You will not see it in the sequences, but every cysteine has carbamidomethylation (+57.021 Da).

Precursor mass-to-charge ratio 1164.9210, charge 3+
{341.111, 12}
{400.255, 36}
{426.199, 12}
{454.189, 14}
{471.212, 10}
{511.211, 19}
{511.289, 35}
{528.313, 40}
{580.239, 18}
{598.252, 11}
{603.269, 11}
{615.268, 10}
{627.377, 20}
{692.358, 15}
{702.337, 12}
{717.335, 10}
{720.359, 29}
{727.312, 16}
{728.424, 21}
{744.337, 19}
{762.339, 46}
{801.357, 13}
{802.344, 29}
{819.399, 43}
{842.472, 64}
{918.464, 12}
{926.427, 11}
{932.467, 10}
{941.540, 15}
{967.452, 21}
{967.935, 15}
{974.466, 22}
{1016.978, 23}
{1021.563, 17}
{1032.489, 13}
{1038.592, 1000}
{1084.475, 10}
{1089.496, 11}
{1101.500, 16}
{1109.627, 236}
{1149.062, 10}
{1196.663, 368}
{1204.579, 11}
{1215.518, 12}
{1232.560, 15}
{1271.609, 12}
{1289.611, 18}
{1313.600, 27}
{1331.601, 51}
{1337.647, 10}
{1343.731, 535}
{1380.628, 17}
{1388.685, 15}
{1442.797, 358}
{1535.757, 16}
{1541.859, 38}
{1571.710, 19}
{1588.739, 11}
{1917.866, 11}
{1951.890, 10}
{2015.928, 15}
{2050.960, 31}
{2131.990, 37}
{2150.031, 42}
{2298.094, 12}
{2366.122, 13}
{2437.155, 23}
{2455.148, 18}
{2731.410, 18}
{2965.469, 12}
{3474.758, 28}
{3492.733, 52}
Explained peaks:
400.255  y4
528.313  y5 +Q
627.377  y6 +V
728.424  y7 +T
842.472  y8 +N
941.540  y9 +V
1038.592  y10 +P
1109.627  y11 +A
1196.663  y12 +S
1343.731  y13 +F
1442.797  y14 +V
1541.859  y15 +V
2731.410  y26
471.212  b5
615.268  b7 +GS
762.339  b8 +F
1101.500  b12
1331.601  b14 +MV
1588.739  b16 +KE
1951.890  b19 +FDT
2050.960  b20 +V
2150.031  b21 +V
1149.062  b22++ +F
2455.148  b24 +SA
2965.469  b29
511.289  y5-NH3
1021.563  y10-NH3
341.111  b4-NH3
454.189  b5-NH3
511.211  b6-NH3
598.252  b7-NH3
744.337  b8-H2O
801.357  b9-H2O
802.344  b9-NH3
1084.475  b12-NH3
1215.518  b13-NH3
1313.600  b14-H2O
1571.710  b16-NH3
967.452  b19-H2O++
967.935  b19-NH3++
1016.978  b20-H2O++
2131.990  b21-H2O
2366.122  b23-H2O
2437.155  b24-H2O
3492.733  precursor
Proposed peptide: QGGDLGSFGPGQMVKEFDTVVFSAPVNTVQGPVK - 0.99
Mods: none | Monoisotopic mass: 3491.7395 Da | Error: +0.5 ppm | Explained intensity: 89% | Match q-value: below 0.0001 | Precursor neutral mass: 3491.741 Da | Order taken from the database: Q1-L5, G6-S7, G9-Q12, M13-V14, K15-E16, F17-T19, G31-K34

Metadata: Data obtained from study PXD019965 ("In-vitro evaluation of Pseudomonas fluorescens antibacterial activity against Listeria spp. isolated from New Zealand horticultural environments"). The biological material was derived from Pseudomonas fluorescens. Pseudomonas fluorescens isolates from an apple packhouse that inhibit Listeria on solid media were profiled by whole-cell lysate proteomics to compare secretion system proteins, especially the type VI secretion system, among strains. Four strains were analysed. Sample details: material: cells; medium: BHI broth; time: 24 h growth; extract: whole-cell lysate, tryptic digest. Proteins were digested with trypsin. Note that the instrument was TripleTOF 6600.